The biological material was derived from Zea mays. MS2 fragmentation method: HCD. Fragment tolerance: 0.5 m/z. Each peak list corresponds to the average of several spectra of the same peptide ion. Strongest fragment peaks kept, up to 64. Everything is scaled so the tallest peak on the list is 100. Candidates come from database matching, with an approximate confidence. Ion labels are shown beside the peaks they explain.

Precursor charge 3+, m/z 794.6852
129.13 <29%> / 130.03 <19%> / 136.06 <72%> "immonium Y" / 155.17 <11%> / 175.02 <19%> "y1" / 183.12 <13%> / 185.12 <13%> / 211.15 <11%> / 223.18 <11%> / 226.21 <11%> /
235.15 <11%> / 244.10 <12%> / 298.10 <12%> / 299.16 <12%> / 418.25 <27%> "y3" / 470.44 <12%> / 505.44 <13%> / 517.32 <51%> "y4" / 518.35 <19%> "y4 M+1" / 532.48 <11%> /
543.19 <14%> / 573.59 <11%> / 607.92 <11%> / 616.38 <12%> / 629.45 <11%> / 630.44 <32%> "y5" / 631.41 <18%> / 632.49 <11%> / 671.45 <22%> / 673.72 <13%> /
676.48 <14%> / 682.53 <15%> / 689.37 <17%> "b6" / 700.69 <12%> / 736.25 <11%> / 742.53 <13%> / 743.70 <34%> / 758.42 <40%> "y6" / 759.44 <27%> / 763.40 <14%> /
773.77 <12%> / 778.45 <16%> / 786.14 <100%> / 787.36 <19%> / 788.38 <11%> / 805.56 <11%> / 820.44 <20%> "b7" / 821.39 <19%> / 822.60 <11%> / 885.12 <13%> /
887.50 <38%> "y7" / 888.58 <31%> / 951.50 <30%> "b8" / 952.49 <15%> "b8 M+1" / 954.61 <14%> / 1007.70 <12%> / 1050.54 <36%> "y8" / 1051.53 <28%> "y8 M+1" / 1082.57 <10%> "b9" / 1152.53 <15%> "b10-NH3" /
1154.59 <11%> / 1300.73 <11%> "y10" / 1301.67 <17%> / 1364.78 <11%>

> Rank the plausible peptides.
KTDETNMMMSYYEQIVNER, 99%

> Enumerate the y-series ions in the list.
y1, y3, y4, y5, y6, y7, y8 and y10.